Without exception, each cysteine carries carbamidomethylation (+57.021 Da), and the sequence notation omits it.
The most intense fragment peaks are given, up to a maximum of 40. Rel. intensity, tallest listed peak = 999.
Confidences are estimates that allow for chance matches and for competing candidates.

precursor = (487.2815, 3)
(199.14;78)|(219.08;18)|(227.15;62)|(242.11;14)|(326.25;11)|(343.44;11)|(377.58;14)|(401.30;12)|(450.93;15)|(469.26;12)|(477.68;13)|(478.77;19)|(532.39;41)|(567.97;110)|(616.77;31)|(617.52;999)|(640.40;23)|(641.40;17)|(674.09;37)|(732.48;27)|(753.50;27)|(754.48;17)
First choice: LIVAYVDDLDR(+6)R(+6), 0.99
Modified residues: a heavy SILAC label on R11 and a heavy SILAC label on R12
Elemental formula: C52[13C]12H106N18O20
Calculated monoisotopic mass: 1458.8233 Da
Share of listed intensity explained: 82%
Backbone bonds with an ion: 4 of 11
Taxon: Homo sapiens
Observed mass: 1458.823 Da
Order taken from the database: A4-R11
Annotation:
199.14  a2
227.15  b2
567.97  y9(2+)
617.52  y10(2+)
640.40  b11(2+)
674.09  y11(2+)

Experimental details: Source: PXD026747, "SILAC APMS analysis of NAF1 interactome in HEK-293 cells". The origin of the sample is Homo sapiens. Sample conditions: strain: Flp-In T-REx 293; material: cells; time: 3 h induction. Digestion protease: trypsin. The spectra were recorded on LTQ Orbitrap Elite. Fragment m/z values are accurate only to about 0.5.